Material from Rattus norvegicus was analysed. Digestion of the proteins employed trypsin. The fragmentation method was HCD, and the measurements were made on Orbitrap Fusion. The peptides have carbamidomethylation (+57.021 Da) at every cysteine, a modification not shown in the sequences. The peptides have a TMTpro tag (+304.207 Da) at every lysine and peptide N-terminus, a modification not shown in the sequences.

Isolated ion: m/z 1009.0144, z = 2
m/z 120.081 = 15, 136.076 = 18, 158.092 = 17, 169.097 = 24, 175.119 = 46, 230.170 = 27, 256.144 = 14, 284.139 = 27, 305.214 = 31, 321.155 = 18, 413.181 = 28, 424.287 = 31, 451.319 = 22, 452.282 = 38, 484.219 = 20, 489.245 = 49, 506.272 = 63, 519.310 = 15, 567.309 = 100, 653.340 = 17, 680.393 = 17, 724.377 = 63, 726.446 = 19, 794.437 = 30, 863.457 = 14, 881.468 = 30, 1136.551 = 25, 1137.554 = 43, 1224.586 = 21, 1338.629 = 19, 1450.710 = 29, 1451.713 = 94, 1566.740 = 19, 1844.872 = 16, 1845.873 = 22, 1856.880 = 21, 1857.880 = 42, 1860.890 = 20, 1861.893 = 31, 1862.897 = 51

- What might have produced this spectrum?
  FDLNSPWEAFPAYR
How sure: confident

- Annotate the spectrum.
  Imm-F at 120.081; Imm-Y at 136.076; y1-NH3 at 158.092; internal-PA at 169.097; y1 at 175.119; internal-PW-CO at 256.144; internal-PW at 284.139; whole tag at 305.214; y2-NH3 at 321.155; internal-PWE at 413.181; a1 at 424.287; b1 at 452.282; internal-PWEA at 484.219; y4-NH3 at 489.245; y4 at 506.272; b2 at 567.309; y5 at 653.340; b3 at 680.393; y6 at 724.377; b4 at 794.437; b5-H2O at 863.457; b5 at 881.468; y9 at 1136.551; y12 at 1450.710

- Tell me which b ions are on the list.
  b1, b2, b3, b4 and b5.

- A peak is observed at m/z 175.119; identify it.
  At m/z 175.119: y1, corresponding to the last residue (R), charge 1+.